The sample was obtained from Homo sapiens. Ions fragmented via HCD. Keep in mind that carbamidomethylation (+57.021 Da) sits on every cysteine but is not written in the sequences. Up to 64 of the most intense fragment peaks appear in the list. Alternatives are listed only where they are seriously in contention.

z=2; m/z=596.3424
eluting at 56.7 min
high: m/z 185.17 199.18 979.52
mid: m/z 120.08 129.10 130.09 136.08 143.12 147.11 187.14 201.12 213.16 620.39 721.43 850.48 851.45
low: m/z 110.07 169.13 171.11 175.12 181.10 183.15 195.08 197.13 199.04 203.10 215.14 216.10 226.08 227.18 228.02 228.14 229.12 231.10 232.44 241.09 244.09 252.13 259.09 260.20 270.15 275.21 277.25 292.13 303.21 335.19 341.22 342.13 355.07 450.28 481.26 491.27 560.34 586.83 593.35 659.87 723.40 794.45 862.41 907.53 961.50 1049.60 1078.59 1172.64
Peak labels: y1 +K at 147.11, y2 +R at 303.21, y3 +F at 450.28, y5 +GL at 620.39, y6 +T at 721.43, y7 +E at 850.48, y8 +E at 979.52, y9 +V at 1078.59, b2 +LV at 213.16, y1-H2O at 129.10, y1-NH3 at 130.09, y8-H2O^2 at 481.26, a2 at 185.17, internal GL-CO at 143.12, internal GL at 171.11, internal VE-CO at 201.12, internal ET-CO at 203.10, internal VE at 229.12, internal ET at 231.10, internal EE at 259.09, immonium F at 120.08
Peptide call: LVEETGLFRK
Est. probability: 0.99
Also possible: n/a
Modified residues: none
Molecular formula: C54H90N14O16
Error: +3.6 ppm
Source protein: Rho guanine nucleotide exchange factor 16 (ARHGEF16, Q5VV41)
Position in protein: 510-519
Observed mass: 1190.670 Da
Stretches of unproven order: G6-L7